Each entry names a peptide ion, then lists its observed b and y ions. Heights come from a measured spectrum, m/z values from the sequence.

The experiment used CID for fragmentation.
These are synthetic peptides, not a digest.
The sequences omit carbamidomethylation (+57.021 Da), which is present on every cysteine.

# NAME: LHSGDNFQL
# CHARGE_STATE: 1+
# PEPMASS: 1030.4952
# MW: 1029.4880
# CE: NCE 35
{338.182, 0.020} "b3";
{395.204, 0.010} "b4";
{407.229, 0.020} "y3";
{510.231, 0.140} "b5";
{521.272, 0.160} "y4";
{624.274, 0.160} "b6";
{693.320, 0.050} "y6";
{771.342, 0.550} "b7";
{780.352, 0.360} "y7";
{899.401, 1.000} "b8";
{917.411, 0.210} "y8"

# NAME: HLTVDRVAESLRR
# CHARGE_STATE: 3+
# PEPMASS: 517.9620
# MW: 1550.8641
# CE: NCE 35
{166.114, 0.011} "y2 2+";
{175.119, 0.198} "y1";
{176.603, 0.022} "b3 2+";
{251.150, 0.539} "b2";
{266.172, 0.121} "y4 2+";
{331.220, 0.022} "y2";
{352.198, 0.033} "b3";
{361.701, 0.033} "b6 2+";
{366.212, 0.011} "y6 2+";
{411.235, 0.033} "b7 2+";
{415.746, 0.055} "y7 2+";
{444.304, 0.033} "y3";
{446.754, 0.033} "b8 2+";
{451.266, 0.033} "b4";
{493.796, 0.275} "y8 2+";
{531.336, 0.055} "y4";
{551.310, 0.022} "y9 2+";
{554.791, 0.033} "b10 2+";
{566.293, 0.165} "b5";
{600.844, 0.077} "y10 2+";
{611.333, 0.011} "b11 2+";
{651.368, 1.000} "y11 2+";
{660.379, 0.044} "y5";
{689.383, 0.912} "b12 2+";
{707.910, 0.615} "y12 2+";
{731.416, 0.022} "y6";
{821.463, 0.011} "b7";
{830.484, 0.022} "y7";
{1021.543, 0.055} "b9"

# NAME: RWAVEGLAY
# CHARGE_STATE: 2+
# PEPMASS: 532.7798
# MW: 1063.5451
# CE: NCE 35
{182.081, 0.280} "y1";
{253.118, 0.330} "y2";
{406.724, 0.220} "b7 2+";
{414.225, 0.020} "b3";
{423.224, 0.040} "y4";
{442.243, 1.000} "b8 2+";
{513.293, 0.080} "b4";
{552.266, 0.060} "y5";
{642.336, 0.060} "b5";
{651.335, 0.010} "y6";
{699.357, 0.020} "b6";
{812.441, 0.530} "b7";
{883.478, 0.660} "b8"

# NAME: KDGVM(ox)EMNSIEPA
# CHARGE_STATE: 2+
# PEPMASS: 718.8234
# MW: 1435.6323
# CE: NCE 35
{244.129, 0.030} "b2";
{316.150, 0.050} "y3";
{400.219, 0.010} "b4";
{429.234, 0.010} "y4";
{461.194, 0.010} "b8 2+";
{504.710, 0.020} "b9 2+";
{516.266, 0.030} "y5";
{547.254, 0.060} "b5";
{561.252, 0.040} "b10 2+";
{625.773, 0.080} "b11 2+";
{630.309, 0.140} "y6";
{674.300, 0.450} "b12 2+";
{676.297, 0.060} "b6";
{761.350, 0.010} "y7";
{807.338, 0.050} "b7";
{890.392, 0.020} "y8";
{921.380, 0.060} "b8";
{1008.412, 0.030} "b9";
{1037.428, 0.020} "y9";
{1121.497, 0.250} "b10";
{1136.496, 0.020} "y10";
{1193.518, 0.050} "y11";
{1250.539, 1.000} "b11";
{1308.545, 0.020} "y12"

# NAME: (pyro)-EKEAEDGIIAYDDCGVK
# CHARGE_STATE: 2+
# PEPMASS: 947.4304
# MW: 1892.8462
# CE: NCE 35
{303.203, 0.020} "y3";
{369.177, 0.050} "b3";
{427.698, 0.020} "b8 2+";
{440.214, 0.060} "b4";
{463.233, 0.480} "y4";
{464.197, 0.080} "y8 2+";
{484.240, 0.030} "b9 2+";
{519.759, 0.010} "b10 2+";
{569.257, 0.070} "b5";
{577.282, 0.010} "y10 2+";
{578.260, 0.400} "y5";
{658.804, 0.020} "b12 2+";
{684.284, 0.410} "b6";
{693.287, 0.400} "y6";
{741.305, 0.030} "b7";
{763.346, 0.020} "y14 2+";
{827.867, 0.030} "y15 2+";
{854.389, 0.270} "b8";
{856.351, 0.500} "y7";
{874.378, 0.010} "b16 2+";
{891.914, 0.030} "y16 2+";
{927.388, 1.000} "y8";
{967.473, 0.170} "b9";
{1038.510, 0.130} "b10";
{1040.472, 0.840} "y9";
{1153.556, 0.080} "y10";
{1201.573, 0.130} "b11";
{1210.577, 0.730} "y11";
{1316.600, 0.330} "b12";
{1325.604, 0.240} "y12";
{1431.627, 0.380} "b13";
{1454.647, 0.060} "y13";
{1525.684, 0.060} "y14";
{1648.680, 0.010} "b15";
{1654.726, 0.010} "y15";
{1747.748, 0.030} "b16"

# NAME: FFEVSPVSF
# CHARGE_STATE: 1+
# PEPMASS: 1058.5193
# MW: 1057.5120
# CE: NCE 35
{424.187, 0.040} "b3";
{449.239, 0.830} "y4";
{523.255, 0.040} "b4";
{536.271, 0.380} "y5";
{610.287, 0.240} "b5";
{635.340, 0.190} "y6";
{707.340, 0.070} "b6";
{764.383, 0.190} "y7";
{806.408, 0.670} "b7";
{893.440, 1.000} "b8";
{911.451, 0.230} "y8"

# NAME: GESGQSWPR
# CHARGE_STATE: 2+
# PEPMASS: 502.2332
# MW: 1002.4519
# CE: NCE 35
{175.119, 0.060} "y1";
{187.071, 0.170} "b2";
{272.172, 1.000} "y2";
{274.103, 0.090} "b3";
{331.125, 0.030} "b4";
{337.174, 0.040} "y5 2+";
{365.685, 0.010} "y6 2+";
{409.201, 0.830} "y7 2+";
{458.251, 0.340} "y3";
{459.183, 0.190} "b5";
{473.723, 0.030} "y8 2+";
{545.283, 0.480} "y4";
{546.215, 0.270} "b6";
{673.342, 0.100} "y5";
{730.363, 0.220} "y6";
{732.295, 0.400} "b7";
{817.395, 0.540} "y7";
{829.348, 0.030} "b8"

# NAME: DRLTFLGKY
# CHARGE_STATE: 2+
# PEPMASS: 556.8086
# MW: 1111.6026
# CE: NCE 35
{182.081, 0.090} "y1";
{272.135, 0.030} "b2";
{310.176, 0.100} "y2";
{367.198, 0.150} "y3";
{385.219, 0.030} "b3";
{402.224, 0.020} "b7 2+";
{466.272, 0.210} "b8 2+";
{480.282, 0.060} "y4";
{486.267, 0.120} "b4";
{499.295, 0.690} "y8 2+";
{627.350, 0.050} "y5";
{633.336, 0.210} "b5";
{728.398, 0.040} "y6";
{746.420, 1.000} "b6";
{803.441, 0.930} "b7";
{841.482, 0.030} "y7";
{931.536, 0.270} "b8"

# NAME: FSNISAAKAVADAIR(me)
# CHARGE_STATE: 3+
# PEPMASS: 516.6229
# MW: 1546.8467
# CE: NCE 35
{189.135, 0.010} "y1";
{235.108, 0.080} "b2";
{280.164, 0.020} "y5 2+";
{302.219, 0.030} "y2";
{329.698, 0.020} "y6 2+";
{349.151, 0.070} "b3";
{373.256, 0.070} "y3";
{410.222, 0.020} "b8 2+";
{429.264, 0.040} "y8 2+";
{445.740, 0.040} "b9 2+";
{462.235, 0.130} "b4";
{464.782, 0.080} "y9 2+";
{488.283, 0.170} "y4";
{495.274, 0.130} "b10 2+";
{500.301, 0.170} "y10 2+";
{530.793, 0.050} "b11 2+";
{543.817, 1.000} "y11 2+";
{549.267, 0.020} "b5";
{559.320, 0.380} "y5";
{588.306, 0.040} "b12 2+";
{600.359, 0.170} "y12 2+";
{620.304, 0.020} "b6";
{623.825, 0.020} "b13 2+";
{657.380, 0.830} "y13 2+";
{691.341, 0.040} "b7";
{700.896, 0.290} "y14 2+";
{729.425, 0.050} "y7";
{819.436, 0.020} "b8";
{890.473, 0.050} "b9";
{989.541, 0.020} "b10"

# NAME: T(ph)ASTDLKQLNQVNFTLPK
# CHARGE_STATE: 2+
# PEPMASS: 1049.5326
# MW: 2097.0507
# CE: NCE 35
{357.250, 0.110} "y3";
{441.138, 0.020} "b4";
{458.297, 0.350} "y4";
{530.793, 0.020} "y9 2+";
{556.165, 0.030} "b5";
{576.768, 0.010} "b10 2+";
{587.335, 0.020} "y10 2+";
{605.366, 0.090} "y5";
{640.798, 0.020} "b11 2+";
{651.364, 0.040} "y11 2+";
{669.249, 0.030} "b6";
{690.332, 0.040} "b12 2+";
{715.412, 0.120} "y12 2+";
{719.409, 0.300} "y6";
{747.353, 0.040} "b13 2+";
{771.954, 1.000} "y13 2+";
{797.344, 0.040} "b7";
{818.477, 0.180} "y7";
{820.888, 0.060} "b14 2+";
{829.467, 0.070} "y14 2+";
{871.411, 0.180} "b15 2+";
{879.991, 0.200} "y15 2+";
{923.507, 0.430} "y16 2+";
{925.403, 0.060} "b8";
{927.953, 0.100} "b16 2+";
{946.536, 0.280} "y8";
{959.026, 0.640} "y17 2+";
{976.480, 0.040} "b17 2+";
{1038.487, 0.030} "b9";
{1060.579, 0.290} "y9";
{1152.530, 0.030} "b10";
{1173.663, 0.220} "y10";
{1280.588, 0.030} "b11";
{1301.721, 0.400} "y11";
{1379.657, 0.070} "b12";
{1429.816, 0.170} "y12";
{1493.700, 0.020} "b13";
{1542.900, 0.120} "y13";
{1640.768, 0.020} "b14";
{1741.816, 0.060} "b15";
{1758.975, 0.150} "y15";
{1854.900, 0.130} "b16"

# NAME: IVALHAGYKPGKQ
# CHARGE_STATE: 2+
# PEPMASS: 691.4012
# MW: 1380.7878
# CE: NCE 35
{213.160, 0.070} "b2";
{275.171, 0.040} "y2";
{284.197, 0.220} "b3";
{332.193, 0.020} "y3";
{397.281, 0.040} "b4";
{429.246, 0.600} "y4";
{493.264, 0.530} "y9 2+";
{534.340, 0.380} "b5";
{549.806, 0.210} "y10 2+";
{557.341, 0.260} "y5";
{585.325, 0.340} "y11 2+";
{605.377, 0.520} "b6";
{618.367, 1.000} "b12 2+";
{634.859, 0.080} "y12 2+";
{662.398, 0.130} "b7";
{720.404, 0.120} "y6";
{777.425, 0.870} "y7";
{825.462, 0.330} "b8";
{848.462, 0.990} "y8";
{953.557, 0.520} "b9";
{985.521, 0.710} "y9";
{1050.609, 0.010} "b10";
{1098.605, 0.060} "y10";
{1107.631, 0.030} "b11";
{1169.643, 0.100} "y11";
{1235.726, 0.060} "b12"

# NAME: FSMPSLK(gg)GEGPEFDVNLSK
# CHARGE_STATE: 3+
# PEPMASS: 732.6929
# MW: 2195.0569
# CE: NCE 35
{235.108, 0.010} "b2";
{461.272, 0.010} "y4";
{524.769, 0.050} "y9 2+";
{553.280, 0.030} "y10 2+";
{560.340, 0.020} "y5";
{646.312, 0.040} "y12 2+";
{663.317, 0.010} "b6";
{675.367, 0.030} "y6";
{687.822, 0.010} "b12 2+";
{767.381, 0.040} "y13 2+";
{822.436, 0.030} "y7";
{823.923, 0.020} "y14 2+";
{867.439, 0.030} "y15 2+";
{868.403, 0.010} "b15 2+";
{905.455, 0.030} "b7";
{915.965, 1.000} "y16 2+";
{981.485, 0.120} "y17 2+";
{1025.001, 0.020} "y18 2+";
{1025.483, 0.040} "b18 2+";
{1048.531, 0.020} "y9";
{1091.519, 0.020} "b9";
{1105.552, 0.020} "y10";
{1148.541, 0.020} "b10"

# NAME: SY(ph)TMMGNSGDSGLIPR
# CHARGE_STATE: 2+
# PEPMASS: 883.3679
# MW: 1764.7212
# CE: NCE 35
{272.172, 0.480} "y2";
{331.069, 0.070} "b2";
{385.256, 0.310} "y3";
{407.725, 0.020} "y8 2+";
{432.117, 0.120} "b3";
{451.241, 0.020} "y9 2+";
{498.340, 0.030} "y4";
{508.262, 0.010} "y10 2+";
{555.361, 0.110} "y5";
{563.157, 0.100} "b4";
{602.293, 0.020} "y12 2+";
{642.393, 0.190} "y6";
{667.813, 0.030} "y13 2+";
{694.198, 0.150} "b5";
{718.337, 0.080} "y14 2+";
{751.219, 0.060} "b6";
{757.420, 0.080} "y7";
{814.442, 0.200} "y8";
{839.852, 0.050} "y15 2+";
{865.262, 0.550} "b7";
{901.474, 0.250} "y9";
{952.294, 0.090} "b8";
{1009.315, 0.020} "b9";
{1015.517, 0.120} "y10";
{1072.538, 0.710} "y11";
{1124.342, 0.190} "b10";
{1203.579, 0.290} "y12";
{1211.375, 0.050} "b11";
{1268.396, 0.040} "b12";
{1334.619, 0.130} "y13";
{1381.480, 0.250} "b13";
{1435.667, 0.120} "y14";
{1494.564, 1.000} "b14";
{1591.617, 0.020} "b15"

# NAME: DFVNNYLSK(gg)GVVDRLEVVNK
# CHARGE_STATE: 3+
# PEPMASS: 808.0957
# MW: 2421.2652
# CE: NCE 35
{261.156, 0.020} "y2";
{263.103, 0.070} "b2";
{360.224, 0.020} "y3";
{362.171, 0.030} "b3";
{429.264, 0.030} "y7 2+";
{459.293, 0.030} "y4";
{476.214, 0.010} "b4";
{486.777, 0.020} "y8 2+";
{536.311, 0.050} "y9 2+";
{585.846, 0.020} "y10 2+";
{588.335, 0.010} "y5";
{590.257, 0.020} "b5";
{614.356, 0.080} "y11 2+";
{676.336, 0.020} "b11 2+";
{701.419, 0.010} "y6";
{735.425, 0.050} "y12 2+";
{753.320, 0.030} "b6";
{778.941, 0.090} "y13 2+";
{783.383, 0.010} "b13 2+";
{835.483, 0.260} "y14 2+";
{857.520, 0.020} "y7";
{866.404, 0.020} "b7";
{917.015, 0.070} "y15 2+";
{917.976, 0.240} "b15 2+";
{974.037, 0.090} "y16 2+";
{982.497, 0.030} "b16 2+";
{1032.031, 1.000} "b17 2+";
{1071.616, 0.040} "y9";
{1080.592, 0.230} "y18 2+";
{1081.566, 0.100} "b18 2+";
{1138.587, 0.020} "b19 2+"